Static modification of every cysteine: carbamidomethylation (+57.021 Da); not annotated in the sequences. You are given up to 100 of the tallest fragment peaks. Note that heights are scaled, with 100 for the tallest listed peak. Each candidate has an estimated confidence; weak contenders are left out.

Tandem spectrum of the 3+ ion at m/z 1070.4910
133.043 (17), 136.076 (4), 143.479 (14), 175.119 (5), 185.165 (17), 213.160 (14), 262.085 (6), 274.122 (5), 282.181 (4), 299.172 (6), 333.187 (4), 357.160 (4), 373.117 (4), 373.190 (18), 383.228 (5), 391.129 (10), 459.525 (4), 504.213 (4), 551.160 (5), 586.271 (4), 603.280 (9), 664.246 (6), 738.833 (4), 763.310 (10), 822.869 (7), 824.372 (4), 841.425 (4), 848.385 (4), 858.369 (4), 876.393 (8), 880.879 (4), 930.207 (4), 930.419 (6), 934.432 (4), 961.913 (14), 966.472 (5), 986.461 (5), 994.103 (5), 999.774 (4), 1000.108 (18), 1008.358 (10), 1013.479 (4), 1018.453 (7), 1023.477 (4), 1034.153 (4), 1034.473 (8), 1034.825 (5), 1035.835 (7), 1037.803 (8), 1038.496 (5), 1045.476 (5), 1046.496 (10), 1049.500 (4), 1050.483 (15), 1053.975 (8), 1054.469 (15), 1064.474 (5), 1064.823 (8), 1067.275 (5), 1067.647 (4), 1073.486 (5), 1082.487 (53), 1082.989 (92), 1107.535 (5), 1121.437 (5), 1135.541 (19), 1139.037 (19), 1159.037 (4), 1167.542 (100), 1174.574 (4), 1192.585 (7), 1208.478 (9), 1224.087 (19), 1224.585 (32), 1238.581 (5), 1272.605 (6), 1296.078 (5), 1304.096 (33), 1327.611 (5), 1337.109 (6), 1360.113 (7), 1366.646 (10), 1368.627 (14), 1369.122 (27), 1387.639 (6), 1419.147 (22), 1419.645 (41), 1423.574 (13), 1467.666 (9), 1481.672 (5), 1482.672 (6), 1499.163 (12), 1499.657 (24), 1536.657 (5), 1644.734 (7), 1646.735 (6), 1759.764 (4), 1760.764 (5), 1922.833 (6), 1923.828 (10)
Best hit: VLCTECIGIGAIYDYDQAENTLREM[Oxidation]MK
Probability: 0.55
Runners-up: VLCTECIGIGAIYDYDQAENTLREMM[Oxidation]K (0.45)
Explained peaks, assuming the first: 1038.50: y8, 1167.54: y9, 1238.58: y10, 1366.65: y11, 1481.67: y12, 1644.73: y13, 822.87: y13 2+, 1759.76: y14, 1922.83: y15, 961.91: y15 2+, 1018.45: y16 2+, 1053.98: y17 2+, 1082.49: y18 2+, 1139.04: y19 2+, 1224.09: y21 2+, 1304.10: y22 2+, 1368.63: y23 2+, 1419.15: y24 2+, 1499.16: y25 2+, 999.77: y25 3+, 213.16: b2, 373.19: b3, 603.28: b5, 763.31: b6, 876.39: b7, 1046.50: b9, 1174.57: b11, 986.46: y16-CH4SO 2+, 1045.48: y17-NH3 2+, 1050.48: y18-CH4SO 2+, 1073.49: y18-H2O 2+, 1159.04: y20-NH3 2+, 1360.11: y23-NH3 2+, 185.17: a2, 1064.47: prec-H2O 3+, 1064.82: prec-NH3 3+, 262.09: int CT, 274.12: int LC, 299.17: int GIGA, 373.12: int CTE-H2O, 391.13: int CTE, 504.21: int LCTE, 551.16: int CTEC, 133.04: imm(C(cam)), 136.08: imm(Y), 1054.47: y17 2+ iso1, 1082.99: y18 2+ iso1, 1224.59: y21 2+ iso1, 1369.12: y23 2+ iso1, 1419.65: y24 2+ iso1, 1482.67: y12 iso1, 1499.66: y25 2+ iso1, 1760.76: y14 iso1, 1923.83: y15 iso1

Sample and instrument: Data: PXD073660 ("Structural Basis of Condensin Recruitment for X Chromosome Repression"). Sample from Caenorhabditis elegans. Recorded for this sample: treatment: BS3 cross-linking; dose: 0.5 mM BS3; extract: in-gel trypsin digest of cross-linked bands. Peptides were generated by digestion with trypsin. The data come from Orbitrap Ascend.